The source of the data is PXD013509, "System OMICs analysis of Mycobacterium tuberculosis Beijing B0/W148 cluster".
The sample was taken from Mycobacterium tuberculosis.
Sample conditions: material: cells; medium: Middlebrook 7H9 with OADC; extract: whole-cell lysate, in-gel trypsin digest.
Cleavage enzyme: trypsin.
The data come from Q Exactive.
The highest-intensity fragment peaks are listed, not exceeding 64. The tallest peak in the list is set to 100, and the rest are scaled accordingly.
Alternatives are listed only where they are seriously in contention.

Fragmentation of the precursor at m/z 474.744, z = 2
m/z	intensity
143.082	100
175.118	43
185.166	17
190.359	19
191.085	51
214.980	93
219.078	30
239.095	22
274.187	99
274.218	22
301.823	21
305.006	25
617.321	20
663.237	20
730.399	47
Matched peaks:
| m/z | ion |
|---|---|
| 175.118 | y1 |
| 191.085 | a2 |
| 219.078 | b2 |
| 274.187 | y2 |
| 617.321 | y5 |
| 730.399 | y6 |
Suggested sequence: SMLVEDVR
Confidence: 99%
Chemical formula: C39H69N11O14S
Share of listed intensity explained: 46%
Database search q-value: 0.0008